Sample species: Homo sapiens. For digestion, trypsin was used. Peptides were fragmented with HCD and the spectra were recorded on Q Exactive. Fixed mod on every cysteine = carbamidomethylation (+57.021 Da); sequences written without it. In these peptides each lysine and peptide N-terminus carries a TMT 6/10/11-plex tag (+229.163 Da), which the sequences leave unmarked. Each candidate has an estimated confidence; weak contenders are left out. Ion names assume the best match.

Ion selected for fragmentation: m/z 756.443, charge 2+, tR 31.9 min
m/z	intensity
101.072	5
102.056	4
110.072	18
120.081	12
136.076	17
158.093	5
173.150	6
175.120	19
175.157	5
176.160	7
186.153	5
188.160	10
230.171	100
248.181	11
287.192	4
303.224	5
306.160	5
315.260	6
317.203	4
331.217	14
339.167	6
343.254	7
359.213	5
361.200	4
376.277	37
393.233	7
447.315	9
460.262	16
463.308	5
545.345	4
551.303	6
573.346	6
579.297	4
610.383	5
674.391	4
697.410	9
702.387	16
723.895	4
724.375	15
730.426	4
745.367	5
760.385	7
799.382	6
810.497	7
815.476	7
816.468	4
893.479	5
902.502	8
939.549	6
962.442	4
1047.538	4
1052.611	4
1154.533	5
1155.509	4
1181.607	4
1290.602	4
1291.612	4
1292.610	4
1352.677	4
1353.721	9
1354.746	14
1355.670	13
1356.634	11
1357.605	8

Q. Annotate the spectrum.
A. 376.277: y_1 +K, 447.315: y_2 +A, 610.383: y_3 +Y, 697.410: y_4 +S, 810.497: y_5 +L, 939.549: y_6 +E, 1052.611: y_7 +I, 331.217: b_1 +T, 460.262: b_2 +E, 573.346: b_3 +I, 702.387: b_4 +E, 815.476: b_5 +L, 902.502: b_6 +S, 1047.538: b_7-H2O, 303.224: a_1, 545.345: a_3, 674.391: a_4, 102.056: immonium E, 136.076: immonium Y, 230.171: tag ion

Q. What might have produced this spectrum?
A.
* TEIELSYAK [99%]

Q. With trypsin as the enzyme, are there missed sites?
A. Zero missed sites.

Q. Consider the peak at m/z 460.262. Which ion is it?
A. The ion observed at m/z 460.262 is b_2. It represents the first 2 residues (TE), charge 1+.

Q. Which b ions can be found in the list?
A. b1, b2, b3, b4, b5 and b6.